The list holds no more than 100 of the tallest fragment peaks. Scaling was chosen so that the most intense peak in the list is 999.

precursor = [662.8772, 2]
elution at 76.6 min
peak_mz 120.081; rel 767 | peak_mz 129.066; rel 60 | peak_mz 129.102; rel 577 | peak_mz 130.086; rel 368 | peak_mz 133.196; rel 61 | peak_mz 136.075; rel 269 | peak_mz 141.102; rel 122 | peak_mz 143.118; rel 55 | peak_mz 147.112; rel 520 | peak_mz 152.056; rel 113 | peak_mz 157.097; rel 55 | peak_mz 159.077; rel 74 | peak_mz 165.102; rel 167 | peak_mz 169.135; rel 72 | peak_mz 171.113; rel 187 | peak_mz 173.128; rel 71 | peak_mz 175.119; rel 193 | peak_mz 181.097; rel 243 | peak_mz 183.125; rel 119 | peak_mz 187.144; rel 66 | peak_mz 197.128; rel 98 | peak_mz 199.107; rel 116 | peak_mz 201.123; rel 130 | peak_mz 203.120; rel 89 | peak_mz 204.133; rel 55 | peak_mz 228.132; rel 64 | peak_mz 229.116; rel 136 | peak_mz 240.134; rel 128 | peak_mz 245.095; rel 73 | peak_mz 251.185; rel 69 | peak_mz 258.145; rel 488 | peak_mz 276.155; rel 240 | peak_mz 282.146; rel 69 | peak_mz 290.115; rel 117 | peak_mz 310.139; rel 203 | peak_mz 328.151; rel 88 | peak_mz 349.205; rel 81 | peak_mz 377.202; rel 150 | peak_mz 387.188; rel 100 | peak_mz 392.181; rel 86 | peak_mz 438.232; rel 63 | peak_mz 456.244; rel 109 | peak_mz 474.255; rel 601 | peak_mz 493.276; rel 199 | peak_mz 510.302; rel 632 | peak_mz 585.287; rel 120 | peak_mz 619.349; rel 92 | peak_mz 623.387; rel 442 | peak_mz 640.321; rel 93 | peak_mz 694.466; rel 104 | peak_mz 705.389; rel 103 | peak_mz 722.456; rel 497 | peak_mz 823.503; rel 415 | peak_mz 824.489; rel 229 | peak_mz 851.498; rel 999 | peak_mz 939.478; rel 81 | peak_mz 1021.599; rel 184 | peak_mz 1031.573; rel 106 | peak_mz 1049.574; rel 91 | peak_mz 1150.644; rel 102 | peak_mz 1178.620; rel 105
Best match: [+26.0157]-RLVDIVEPTEK - probable
Calculated mass: 1323.7398 Da | Mass error: +0.0 ppm | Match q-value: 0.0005 | Protein match: Small ribosomal subunit protein uS10 (rpsJ, B4F1I3) | Position in protein: 72-82
Peak identities: 129.102 is y1-H2O; 130.086 is y1-NH3; 147.112 is y1; 171.113 is int(PT-CO); 181.097 is int(PT-H2O); 183.125 is b1; 199.107 is int(PT); 201.123 is int(DI-CO); 229.116 is int(DI); 258.145 is y2-H2O; 276.155 is y2; 310.139 is int(EPT-H2O); 328.151 is int(EPT); 377.202 is y3; 456.244 is y4-H2O; 474.255 is y4; 493.276 is b4-NH3; 510.302 is b4; 585.287 is y5-H2O; 623.387 is b5; 722.456 is b6; 823.503 is a7; 851.498 is b7

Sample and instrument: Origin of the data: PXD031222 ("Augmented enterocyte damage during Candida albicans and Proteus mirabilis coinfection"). The study's record names Candida albicans and Proteus mirabilis HI4320. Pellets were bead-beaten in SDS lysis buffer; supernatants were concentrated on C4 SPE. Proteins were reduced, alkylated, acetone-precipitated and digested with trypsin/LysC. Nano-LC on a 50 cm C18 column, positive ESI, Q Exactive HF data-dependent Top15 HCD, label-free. The sample: strain: HI4320; medium: KBM cell culture medium; treatment: none (unconditioned medium); time: 5 h. The protease used was trypsin. Acquisition instrument: Q Exactive HF.